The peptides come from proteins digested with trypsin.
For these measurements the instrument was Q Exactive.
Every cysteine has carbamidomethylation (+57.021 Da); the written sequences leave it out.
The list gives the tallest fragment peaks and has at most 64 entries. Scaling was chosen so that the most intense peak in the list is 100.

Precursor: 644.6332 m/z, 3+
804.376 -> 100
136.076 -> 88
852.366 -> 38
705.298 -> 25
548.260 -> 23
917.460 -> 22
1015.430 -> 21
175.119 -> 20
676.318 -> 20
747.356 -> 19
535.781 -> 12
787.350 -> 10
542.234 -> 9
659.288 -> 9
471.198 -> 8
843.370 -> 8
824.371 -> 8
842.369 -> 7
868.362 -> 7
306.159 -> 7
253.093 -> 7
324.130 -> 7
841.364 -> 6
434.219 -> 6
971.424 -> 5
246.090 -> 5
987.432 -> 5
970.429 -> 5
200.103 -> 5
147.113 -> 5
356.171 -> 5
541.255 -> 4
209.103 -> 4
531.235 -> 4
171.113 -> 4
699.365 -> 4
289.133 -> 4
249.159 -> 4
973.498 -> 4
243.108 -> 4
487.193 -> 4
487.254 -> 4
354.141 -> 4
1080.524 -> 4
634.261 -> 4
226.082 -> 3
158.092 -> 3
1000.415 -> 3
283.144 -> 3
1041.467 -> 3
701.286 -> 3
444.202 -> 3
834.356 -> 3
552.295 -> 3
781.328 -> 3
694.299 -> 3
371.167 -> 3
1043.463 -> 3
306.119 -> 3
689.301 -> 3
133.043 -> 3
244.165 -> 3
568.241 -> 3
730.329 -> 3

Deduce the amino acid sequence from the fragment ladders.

Neutral precursor mass: 1930.878 Da, from m/z 644.6332 at charge 3+.

With water plus a proton (19.018) as the starting point, the y ladder from the C-terminus reads:
y1 175.119: +156.101 = R
y2 306.159: +131.040 = M
y3 434.219: +128.060 = Q
y4 548.260: +114.041 = N
y5 676.318: +128.058 = Q
y6 747.356: +71.038 = A
y7 804.376: +57.020 = G
y8 917.460: +113.084 = L/I
y9 1080.524: +163.064 = Y
Subtracting the last y ion from MH+: 851.36 = a gap that this step does not resolve

b series (read from the N-terminus; start 1.007, a proton):
b? 356.171: +355.164 = a gap that this step does not resolve
b? 471.198: +115.027 = D
b? 542.234: +71.036 = A
b? 705.298: +163.064 = Y
b? 852.366: +147.068 = F
b? 1015.430: +163.064 = Y

Result: {355.164}DAYFYLGAQNQMR, incomplete where a mass is shown. L is written for L/I.

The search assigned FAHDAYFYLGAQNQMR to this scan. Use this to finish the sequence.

355.164 Da is FAH, whose residues add up to 355.164.
Calculated mass 1930.878 Da; observed 1930.878 Da.

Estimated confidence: confident, 99%
Fragment annotation:
* 175.119 = y1
* 306.159 = y2
* 434.219 = y3
* 548.260 = y4
* 676.318 = y5
* 747.356 = y6
* 804.376 = y7
* 917.460 = y8
* 1080.524 = y9
* 356.171 = b3
* 471.198 = b4
* 542.234 = b5
* 705.298 = b6
* 852.366 = b7
* 1015.430 = b8
* 158.092 = y1-17
* 289.133 = y2-17
* 531.235 = y4-17
* 659.288 = y5-17
* 730.329 = y6-17
* 787.350 = y7-17
* 834.356 = b7-18
* 824.371 = a7
* 987.432 = a8
* 171.113 = internal-LG
* 200.103 = internal-AQ
* 209.103 = internal-AH
* 243.108 = internal-QN
* 253.093 = internal-HD
* 324.130 = internal-AHD
* 371.167 = internal-QNQ
* 487.193 = internal-HDAY
* 136.076 = Y immonium